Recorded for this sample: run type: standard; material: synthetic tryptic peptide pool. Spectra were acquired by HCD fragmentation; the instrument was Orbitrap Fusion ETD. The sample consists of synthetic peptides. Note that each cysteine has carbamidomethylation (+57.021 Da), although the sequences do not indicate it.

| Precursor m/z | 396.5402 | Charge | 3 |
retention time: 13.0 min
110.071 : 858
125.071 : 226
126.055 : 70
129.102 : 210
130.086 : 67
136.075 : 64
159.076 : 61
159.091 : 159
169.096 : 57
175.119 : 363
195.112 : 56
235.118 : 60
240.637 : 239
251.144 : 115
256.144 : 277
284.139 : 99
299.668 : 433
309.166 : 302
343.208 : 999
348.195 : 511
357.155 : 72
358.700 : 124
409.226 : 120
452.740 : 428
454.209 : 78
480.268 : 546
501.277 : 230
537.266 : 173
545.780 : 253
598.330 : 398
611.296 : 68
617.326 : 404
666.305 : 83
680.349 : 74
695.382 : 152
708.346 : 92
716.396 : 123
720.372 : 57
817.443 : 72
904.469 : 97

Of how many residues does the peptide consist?
Number of residues: 10.

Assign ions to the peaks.
343.208  y3
110.071  imm H
480.268  y4
452.740  y8++
617.326  y5
175.119  y1
309.166  y5++
256.144  a2
545.780  y9++
240.637  y4++
537.266  y9-NH3++
159.091  imm W
358.700  y6++
716.396  y6
409.226  y7++
284.139  b2
904.469  y8
708.346  b6
454.209  b4-H2O
680.349  a6
817.443  y7
235.118  internal HP
169.096  internal PA

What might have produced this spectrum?
- PWSTVHHPAR (0.99)

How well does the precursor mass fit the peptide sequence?
That is an error of -0.7 ppm, since the calculated m/z is 396.5405.

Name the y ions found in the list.
y1, y3, y4, y5, y6, y7, y8 and y9.